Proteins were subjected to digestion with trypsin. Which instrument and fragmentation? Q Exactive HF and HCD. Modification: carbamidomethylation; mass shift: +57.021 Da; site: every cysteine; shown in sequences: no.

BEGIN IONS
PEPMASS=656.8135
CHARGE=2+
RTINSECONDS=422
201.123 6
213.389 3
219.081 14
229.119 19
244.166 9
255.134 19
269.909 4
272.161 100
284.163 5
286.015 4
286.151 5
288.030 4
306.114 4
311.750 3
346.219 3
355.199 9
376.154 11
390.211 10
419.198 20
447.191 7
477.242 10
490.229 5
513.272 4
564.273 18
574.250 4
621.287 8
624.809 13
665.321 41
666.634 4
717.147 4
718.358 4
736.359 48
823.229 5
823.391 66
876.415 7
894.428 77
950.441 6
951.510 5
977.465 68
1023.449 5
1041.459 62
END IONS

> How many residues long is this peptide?
It has 12 residues.

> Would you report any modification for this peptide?
Yes, it carries lactylation on K2 and oxidation on M3.

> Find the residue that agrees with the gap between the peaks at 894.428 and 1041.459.
Difference 147.031, in line with methionine (M) with oxidation (residue mass 147.035).

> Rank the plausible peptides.
AK(lac)M(ox)ASATSSSQR 90%

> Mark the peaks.
390.21: y(3)+; 477.24: y(4)+; 564.27: y(5)+; 665.32: y(6)+; 736.36: y(7)+; 823.39: y(8)+; 894.43: y(9)+; 1041.46: y(10)+; 621.29: y(11)++; 272.16: b(2)+; 419.20: b(3)+; 490.23: b(4)+; 286.15: y(2)-NH3+; 876.42: y(9)-H2O+; 977.47: y(10)-CH4SO+; 1023.45: y(10)-H2O+; 255.13: b(2)-NH3+; 355.20: b(3)-CH4SO+; 244.17: a(2)+; 624.81: parent-CH4SO++; 219.08: int M(ox)A; 306.11: int M(ox)AS

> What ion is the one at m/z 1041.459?
Ion: y(10)+. m/z: 1041.459. Corresponds to the last 10 residues (MASATSSSQR), charge 1+.

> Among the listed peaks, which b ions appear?
b2, b3 and b4.